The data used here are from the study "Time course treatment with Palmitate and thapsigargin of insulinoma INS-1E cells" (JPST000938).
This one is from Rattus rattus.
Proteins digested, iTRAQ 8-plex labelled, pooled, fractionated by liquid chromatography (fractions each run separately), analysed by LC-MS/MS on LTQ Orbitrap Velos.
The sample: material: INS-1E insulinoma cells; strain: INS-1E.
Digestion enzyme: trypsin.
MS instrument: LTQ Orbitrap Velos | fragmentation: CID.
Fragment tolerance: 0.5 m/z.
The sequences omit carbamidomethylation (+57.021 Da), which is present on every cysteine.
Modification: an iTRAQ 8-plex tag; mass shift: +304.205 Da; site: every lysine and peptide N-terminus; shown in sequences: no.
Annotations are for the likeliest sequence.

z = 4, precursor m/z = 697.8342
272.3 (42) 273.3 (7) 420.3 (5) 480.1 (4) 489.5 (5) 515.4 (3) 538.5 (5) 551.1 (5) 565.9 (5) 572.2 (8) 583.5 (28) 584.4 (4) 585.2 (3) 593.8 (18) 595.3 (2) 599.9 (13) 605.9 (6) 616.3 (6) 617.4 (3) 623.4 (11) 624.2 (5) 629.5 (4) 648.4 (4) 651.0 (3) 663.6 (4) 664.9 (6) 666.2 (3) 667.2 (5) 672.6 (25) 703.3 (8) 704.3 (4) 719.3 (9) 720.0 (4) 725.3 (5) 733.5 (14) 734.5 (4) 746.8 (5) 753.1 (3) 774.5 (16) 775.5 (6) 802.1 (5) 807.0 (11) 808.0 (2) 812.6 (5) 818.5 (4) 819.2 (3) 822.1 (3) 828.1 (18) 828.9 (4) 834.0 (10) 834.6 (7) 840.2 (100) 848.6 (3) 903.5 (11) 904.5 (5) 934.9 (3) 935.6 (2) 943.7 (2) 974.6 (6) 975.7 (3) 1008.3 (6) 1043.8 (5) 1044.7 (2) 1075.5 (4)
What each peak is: [(272.3, "y(2)"), (616.3, "y(5)"), (703.3, "y(6)"), (774.5, "y(7)"), (903.5, "y(8)"), (974.6, "y(9)"), (1075.5, "y(10)"), (812.6, "y(14)^2+"), (420.3, "b(1)"), (648.4, "b(3)"), (583.5, "b(7)^2+"), (733.5, "b(9)^2+"), (807.0, "b(10)^2+"), (572.2, "b(11)^3+"), (672.6, "b(14)^3+"), (623.4, "y(16)-H2O^3+ or b(13)-H2O^3+"), (617.4, "y(5) isotope"), (704.3, "y(6) isotope"), (775.5, "y(7) isotope"), (904.5, "y(8) isotope"), (975.7, "y(9) isotope")]
What it could be: {"DLDRVM[Oxidation]DYHFTTAEASTQDPR": 0.99}
Calculated monoisotopic mass: 2787.3077 Da | Precursor mass error: +0.0 ppm | Intensity explained: 41% | Protein: Branched-chain alpha-ketoacid dehydrogenase kinase (Bckdk, Q00972) | Position in protein: 324-344 | Neutral mass: 2787.308 Da | Stretches of unproven order: L2-D3, R4-D7, Y8-H9, T17-D19, P20-R21